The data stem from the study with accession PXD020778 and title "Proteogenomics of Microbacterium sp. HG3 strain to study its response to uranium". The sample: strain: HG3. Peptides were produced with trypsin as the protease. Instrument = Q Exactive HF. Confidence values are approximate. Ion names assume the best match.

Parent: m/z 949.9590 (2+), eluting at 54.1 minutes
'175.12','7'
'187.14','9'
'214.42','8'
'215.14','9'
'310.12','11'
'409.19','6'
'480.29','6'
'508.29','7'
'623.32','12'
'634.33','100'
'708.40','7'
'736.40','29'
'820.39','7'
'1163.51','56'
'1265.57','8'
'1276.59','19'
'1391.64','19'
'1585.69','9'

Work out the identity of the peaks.
| m/z | ion |
|---|---|
| 175.12 | y1 +R |
| 634.33 | y5 |
| 820.39 | y7 +AD |
| 1163.51 | y10 +PMD |
| 1276.59 | y11 +L |
| 1391.64 | y12 +D |
| 1585.69 | y14 +GH |
| 215.14 | b2 +TL |
| 508.29 | b5 +VGH |
| 623.32 | b6 +D |
| 736.40 | b7 +L |
| 1265.57 | b12 |
| 187.14 | a2 |
| 480.29 | a5 |
| 310.12 | int(GHD) |

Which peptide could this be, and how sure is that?
TLVGHDLPMDADPAQYR
Probability: 99%
Also possible: n/a

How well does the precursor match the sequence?
+2.2 ppm, based on a calculated m/z of 949.9569.

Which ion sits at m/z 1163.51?
The m/z 1163.51 peak is y10, meaning the last 10 residues (PMDADPAQYR), charge 1+.